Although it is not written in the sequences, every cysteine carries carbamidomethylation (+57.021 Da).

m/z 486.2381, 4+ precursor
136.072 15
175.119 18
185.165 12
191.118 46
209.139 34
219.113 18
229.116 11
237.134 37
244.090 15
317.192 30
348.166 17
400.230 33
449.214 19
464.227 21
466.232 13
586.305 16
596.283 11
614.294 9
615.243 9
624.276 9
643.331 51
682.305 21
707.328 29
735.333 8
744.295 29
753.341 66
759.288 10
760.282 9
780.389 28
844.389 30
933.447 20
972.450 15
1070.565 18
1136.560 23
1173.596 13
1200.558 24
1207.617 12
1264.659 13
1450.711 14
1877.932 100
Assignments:
ion	m/z
y1	175.119
y3	317.192
y4	464.227
y6	707.328
y7	844.389
y10	1200.558
b2	237.134
b5	614.294
y4-CH4SO	400.230
y5-CH4SO	586.305
y6-CH4SO	643.331
y7-CH4SO	780.389
y10-CH4SO	1136.560
y11-CH4SO	1264.659
b3-H2O	348.166
b4-H2O	449.214
b5-H2O	596.283
a2	209.139
Top hit: HVETFKDQIHGWM[Oxidation]AAR
Match probability: 99%
Runners-up: none in contention
Molecular formula: C86H128N26O24S | Bonds covered: 8 of 15 | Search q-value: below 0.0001 | Protein: Dienelactone hydrolase domain-containing protein (SMACR_05023, A0A8S9A2Q1) | Taxon: Sordaria macrospora | Residues the ladder does not order: H1-V2, E3-F5, D7-I9, G11-W12

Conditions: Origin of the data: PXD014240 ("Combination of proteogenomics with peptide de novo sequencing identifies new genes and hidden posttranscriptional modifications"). In terms of species, the sample is from Sordaria macrospora. Recorded for this sample: strain: R19027 (wild type); genotype: wild type; genome: PRJNA391581; material: mycelium; time: 7 days; medium: BMM liquid medium; method: trypsin digestion, pH 8. Digested with trypsin.